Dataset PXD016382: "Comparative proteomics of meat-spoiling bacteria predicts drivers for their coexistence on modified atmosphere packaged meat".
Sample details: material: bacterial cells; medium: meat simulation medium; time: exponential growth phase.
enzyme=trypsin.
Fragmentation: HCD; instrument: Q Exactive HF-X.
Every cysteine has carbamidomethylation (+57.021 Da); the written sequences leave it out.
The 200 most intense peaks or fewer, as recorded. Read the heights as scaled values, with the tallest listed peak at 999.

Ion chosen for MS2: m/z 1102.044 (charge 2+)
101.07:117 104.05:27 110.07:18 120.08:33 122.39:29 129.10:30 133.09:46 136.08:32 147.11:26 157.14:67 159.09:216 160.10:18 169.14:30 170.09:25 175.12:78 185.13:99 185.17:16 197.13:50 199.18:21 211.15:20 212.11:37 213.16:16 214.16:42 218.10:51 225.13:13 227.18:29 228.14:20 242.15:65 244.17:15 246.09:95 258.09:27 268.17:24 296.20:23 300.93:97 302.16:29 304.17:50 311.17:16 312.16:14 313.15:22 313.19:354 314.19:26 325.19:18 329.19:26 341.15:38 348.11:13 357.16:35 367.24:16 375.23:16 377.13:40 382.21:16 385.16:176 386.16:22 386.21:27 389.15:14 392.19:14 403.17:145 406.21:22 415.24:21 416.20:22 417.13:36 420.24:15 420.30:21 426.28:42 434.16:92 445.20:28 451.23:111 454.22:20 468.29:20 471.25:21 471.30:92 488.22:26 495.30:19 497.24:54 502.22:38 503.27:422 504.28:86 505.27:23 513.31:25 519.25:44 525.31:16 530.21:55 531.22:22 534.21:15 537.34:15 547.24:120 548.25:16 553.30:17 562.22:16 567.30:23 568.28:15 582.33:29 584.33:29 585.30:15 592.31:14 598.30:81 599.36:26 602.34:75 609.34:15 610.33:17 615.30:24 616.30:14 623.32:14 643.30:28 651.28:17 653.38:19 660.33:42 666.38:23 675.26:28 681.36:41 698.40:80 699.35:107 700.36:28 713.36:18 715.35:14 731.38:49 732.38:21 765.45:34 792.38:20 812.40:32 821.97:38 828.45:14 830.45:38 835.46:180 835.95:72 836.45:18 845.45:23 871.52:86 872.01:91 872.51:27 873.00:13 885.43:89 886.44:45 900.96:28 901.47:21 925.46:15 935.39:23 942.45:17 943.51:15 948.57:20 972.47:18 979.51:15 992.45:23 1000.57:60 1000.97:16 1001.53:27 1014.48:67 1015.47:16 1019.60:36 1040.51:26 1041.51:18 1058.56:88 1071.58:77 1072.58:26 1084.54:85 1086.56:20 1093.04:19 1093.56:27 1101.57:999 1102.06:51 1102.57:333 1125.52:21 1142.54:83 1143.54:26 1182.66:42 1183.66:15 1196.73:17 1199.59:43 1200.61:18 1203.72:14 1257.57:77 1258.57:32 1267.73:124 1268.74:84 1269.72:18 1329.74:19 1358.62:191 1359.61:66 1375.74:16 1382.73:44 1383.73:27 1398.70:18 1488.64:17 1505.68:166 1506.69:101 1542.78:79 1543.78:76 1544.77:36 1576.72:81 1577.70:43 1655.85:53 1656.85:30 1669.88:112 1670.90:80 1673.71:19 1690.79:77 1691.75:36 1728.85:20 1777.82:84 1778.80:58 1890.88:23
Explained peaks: 101.07 [immonium Q], 120.08 [immonium F], 157.14 [a(2)], 159.09 [immonium W], 160.10 [immonium W+i], 175.12 [y(1)], 185.13 [b(2)], 304.17 [y(2)], 311.17 [internal-QLS-18], 313.19 [b(3)], 314.19 [b(3)+i], 329.19 [internal-QLS], 386.21 [internal-LSNA], 426.28 [b(4)], 451.23 [y(3)], 495.30 [b(5)-18], 513.31 [b(5)], 598.30 [y(4)], 609.34 [b(6)-18], 610.33 [b(6)-17], 681.36 [b(7)-17], 698.40 [b(7)], 699.35 [y(5)], 700.36 [y(5)+i], 828.45 [b(8)-17], 845.45 [b(8)], 885.43 [y(6)], 886.44 [y(6)+i], 1000.97 [y(16)-18^2], 1014.48 [y(7)], 1093.04 [parent-18^2], 1125.52 [y(8)-17], 1142.54 [y(8)], 1143.54 [y(8)+i], 1257.57 [y(9)], 1258.57 [y(9)+i], 1358.62 [y(10)], 1359.61 [y(10)+i], 1488.64 [y(11)-17], 1505.68 [y(11)], 1506.69 [y(11)+i], 1576.72 [y(12)], 1690.79 [y(13)], 1777.82 [y(14)], 1890.88 [y(15)]
Candidate: AIQLSNAFTDQEWTFFER (prob. 0.99)
PTMs: none
Elemental formula: C101H143N25O31
Theoretical neutral mass: 2202.0382 Da
Share of listed intensity explained: 29%
Backbone bonds with an ion: 16 of 17
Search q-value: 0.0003
Protein match: 2,3-bisphosphoglycerate-independent phosphoglycerate mutase (gpmI, A0A2R7ZYQ7)
Order not fixed by the main ion series: A1-I2
Further peaks fit a co-eluting peptide: NMMGLICDPVAGLVEVPCVK, 2+, precursor 1101.56. Ions: 147.11 [y(1)], 246.09 [b(2)], 377.13 [b(3)], 406.21 [y(3)], 434.16 [b(4)], 503.27 [y(4)], 547.24 [b(5)], 602.34 [y(5)], 660.33 [b(6)], 731.38 [y(6)], 830.45 [y(7)], 935.39 [b(8)], 1000.57 [y(9)], 1267.73 [y(12)], 1542.78 [y(14)]